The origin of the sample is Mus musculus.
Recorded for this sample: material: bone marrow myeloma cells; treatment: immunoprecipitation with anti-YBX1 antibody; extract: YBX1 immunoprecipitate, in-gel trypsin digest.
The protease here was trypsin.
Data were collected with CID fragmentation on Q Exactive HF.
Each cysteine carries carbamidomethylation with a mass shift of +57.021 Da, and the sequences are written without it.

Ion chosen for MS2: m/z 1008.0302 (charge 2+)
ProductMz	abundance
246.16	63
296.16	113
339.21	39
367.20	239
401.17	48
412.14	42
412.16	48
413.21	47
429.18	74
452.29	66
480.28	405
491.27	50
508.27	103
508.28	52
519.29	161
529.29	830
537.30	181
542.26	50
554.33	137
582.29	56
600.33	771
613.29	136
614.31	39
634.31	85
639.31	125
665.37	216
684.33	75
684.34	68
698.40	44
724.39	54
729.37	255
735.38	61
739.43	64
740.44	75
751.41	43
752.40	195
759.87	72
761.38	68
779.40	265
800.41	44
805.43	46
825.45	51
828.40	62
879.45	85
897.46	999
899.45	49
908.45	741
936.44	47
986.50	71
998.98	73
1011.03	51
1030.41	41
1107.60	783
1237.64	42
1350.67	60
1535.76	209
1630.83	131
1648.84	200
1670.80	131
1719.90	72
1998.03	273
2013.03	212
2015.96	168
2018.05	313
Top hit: (-17.03)-QLAALGQNEPLPAEAPWAR [firm]
PTMs: cyclisation to pyroglutamate on the N-terminus; Elemental formula: C91H139N25O27; Calculated monoisotopic mass: 2014.0272 Da; Precursor error: +9.2 ppm; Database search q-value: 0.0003; Protein's organism: Mus musculus; Order not shown by the fragments: Q1-A3, P10-L11, P16-W17, A18-R19
Fragment assignments:
m/z 246.16: y2
m/z 296.16: b3
m/z 367.20: b4
m/z 452.29: a5
m/z 480.28: b5
m/z 519.29: b6-H2O
m/z 529.29: y4
m/z 537.30: b6
m/z 600.33: y5
m/z 665.37: b7
m/z 729.37: y6
m/z 751.41: a8
m/z 759.87: y14-NH3++
m/z 779.40: b8
m/z 800.41: y7
m/z 879.45: y8-H2O
m/z 897.46: y8
m/z 908.45: b9
m/z 1107.60: y10
m/z 1350.67: y12
m/z 1535.76: y14
m/z 1630.83: y15-H2O
m/z 1648.84: y15
m/z 1719.90: y16